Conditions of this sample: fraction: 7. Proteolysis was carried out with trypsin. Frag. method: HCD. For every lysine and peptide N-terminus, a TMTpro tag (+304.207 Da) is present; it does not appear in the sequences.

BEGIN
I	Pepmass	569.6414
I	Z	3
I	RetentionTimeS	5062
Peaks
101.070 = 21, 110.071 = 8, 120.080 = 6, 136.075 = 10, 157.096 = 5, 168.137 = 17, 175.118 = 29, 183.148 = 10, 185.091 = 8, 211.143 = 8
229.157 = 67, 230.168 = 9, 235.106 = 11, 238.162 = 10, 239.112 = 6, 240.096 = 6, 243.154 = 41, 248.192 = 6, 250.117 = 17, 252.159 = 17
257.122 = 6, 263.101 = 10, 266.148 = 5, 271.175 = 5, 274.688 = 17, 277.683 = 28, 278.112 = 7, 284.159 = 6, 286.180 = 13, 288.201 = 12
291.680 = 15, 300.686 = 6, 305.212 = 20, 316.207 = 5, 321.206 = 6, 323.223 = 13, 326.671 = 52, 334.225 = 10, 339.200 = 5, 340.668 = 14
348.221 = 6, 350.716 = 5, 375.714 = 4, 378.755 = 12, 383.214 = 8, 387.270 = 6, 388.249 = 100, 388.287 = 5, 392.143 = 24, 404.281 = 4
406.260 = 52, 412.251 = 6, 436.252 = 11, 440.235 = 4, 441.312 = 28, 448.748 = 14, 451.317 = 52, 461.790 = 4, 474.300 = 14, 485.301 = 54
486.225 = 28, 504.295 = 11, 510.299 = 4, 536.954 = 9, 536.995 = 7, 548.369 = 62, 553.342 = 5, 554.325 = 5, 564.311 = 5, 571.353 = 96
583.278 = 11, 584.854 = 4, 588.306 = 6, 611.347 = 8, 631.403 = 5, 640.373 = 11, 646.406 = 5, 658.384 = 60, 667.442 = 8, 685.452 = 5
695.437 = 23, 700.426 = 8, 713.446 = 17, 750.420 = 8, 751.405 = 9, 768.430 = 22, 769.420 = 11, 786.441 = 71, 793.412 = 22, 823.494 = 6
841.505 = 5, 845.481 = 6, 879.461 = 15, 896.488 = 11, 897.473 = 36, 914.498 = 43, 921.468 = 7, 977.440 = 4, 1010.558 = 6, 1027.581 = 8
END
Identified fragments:
- 175.118: y1
- 288.201: y2
- 387.270: y3
- 474.300: y4
- 571.353: y5
- 286.180: y5 2+
- 658.384: y6
- 786.441: y7
- 914.498: y8
- 1027.581: y9
- 611.347: y11 2+
- 486.225: b1
- 583.278: b2
- 793.412: b4
- 921.468: b5
- 271.175: y2-NH3
- 553.342: y5-H2O
- 554.325: y5-NH3
- 640.373: y6-H2O
- 768.430: y7-H2O
- 769.420: y7-NH3
- 896.488: y8-H2O
- 897.473: y8-NH3
- 448.748: y8-H2O 2+
- 1010.558: y9-NH3
- 485.301: b2-H3PO4
- 695.437: b4-H3PO4
- 823.494: b5-H3PO4
- 266.148: int(PSV-H2O)
- 284.159: int(PSV)
- 339.200: int(PLQ)
- 436.252: int(PPLQ)
- 564.311: int(PPLQQ)
- 101.070: imm. Q
- 305.212: cleaved tag
Rank 1: T(+79.97)PPLQQSPSVIR
Confidence: secure, 99%
Chemical formula: C66[13C]7H125N18[15N]2O24P; Precursor mass error: -3.8 ppm; Backbone bonds with an ion: 11 of 11; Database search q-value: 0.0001; Observed mass: 1705.902 Da